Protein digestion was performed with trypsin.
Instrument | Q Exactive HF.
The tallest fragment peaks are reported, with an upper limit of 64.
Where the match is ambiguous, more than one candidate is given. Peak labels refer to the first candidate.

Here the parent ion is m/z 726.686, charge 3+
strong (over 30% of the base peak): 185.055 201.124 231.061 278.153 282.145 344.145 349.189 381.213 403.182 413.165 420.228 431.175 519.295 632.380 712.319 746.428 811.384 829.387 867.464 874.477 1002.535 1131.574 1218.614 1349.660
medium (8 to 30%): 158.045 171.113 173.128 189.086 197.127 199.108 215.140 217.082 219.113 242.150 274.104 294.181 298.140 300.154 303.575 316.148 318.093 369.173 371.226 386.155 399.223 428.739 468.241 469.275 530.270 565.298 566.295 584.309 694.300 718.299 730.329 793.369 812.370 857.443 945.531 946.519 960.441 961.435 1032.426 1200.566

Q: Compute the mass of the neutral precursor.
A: It comes to 2177.036 Da, via (m/z − 1.00728) × 3.

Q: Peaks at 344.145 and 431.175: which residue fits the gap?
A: Between the peaks lies a gap of 87.030, matching serine (S), for which the residue mass is 87.032.

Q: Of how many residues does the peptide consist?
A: Residues: 21.

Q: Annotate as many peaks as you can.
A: VA internal (171.113) | LS-CO internal (173.128) | SE-CO internal (189.086) | PT internal (199.108) | LS internal (201.124) | SE internal (217.082) | b(2)+ (231.061) | VAA internal (242.150) | SEG internal (274.104) | y(2)+ (278.153) | PTT-H2O internal (282.145) | PTT internal (300.154) | a(3)+ (316.148) | b(3)+ (344.145) | y(3)+ (349.189) | LSPT internal (399.223) | a(4)+ (403.182) | b(4)-H2O+ (413.165) | y(4)+ (420.228) | b(4)+ (431.175) | y(5)+ (519.295) | y(11)++ (566.295) | y(6)+ (632.380) | b(7)-H2O+ (712.319) | b(7)+ (730.329) | y(7)+ (746.428) | b(8)-H2O+ (811.384) | b(8)-NH3+ (812.370) | b(8)+ (829.387) | y(8)-NH3+ (857.443) | y(8)+ (874.477) | y(9)+ (945.531) | b(9)+ (960.441) | y(10)+ (1002.535) | y(11)+ (1131.574) | y(12)+ (1218.614) | y(13)+ (1349.660)

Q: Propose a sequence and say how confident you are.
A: N(+0.98)DLSPTTVMSEGAQNIVAAMK (almost certain)

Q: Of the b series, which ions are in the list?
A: b2, b3, b4, b7, b8 and b9.

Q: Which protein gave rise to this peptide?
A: Flavin reductase (NADPH) (BLVRB, P52556), residues 79 to 99.

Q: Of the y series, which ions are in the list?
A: y2, y3, y4, y5, y6, y7, y8, y9, y10, y11, y12 and y13.

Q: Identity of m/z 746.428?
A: The peak at m/z 746.428 belongs to y(7)+, i.e. the last 7 residues (NIVAAMK), charge 1+.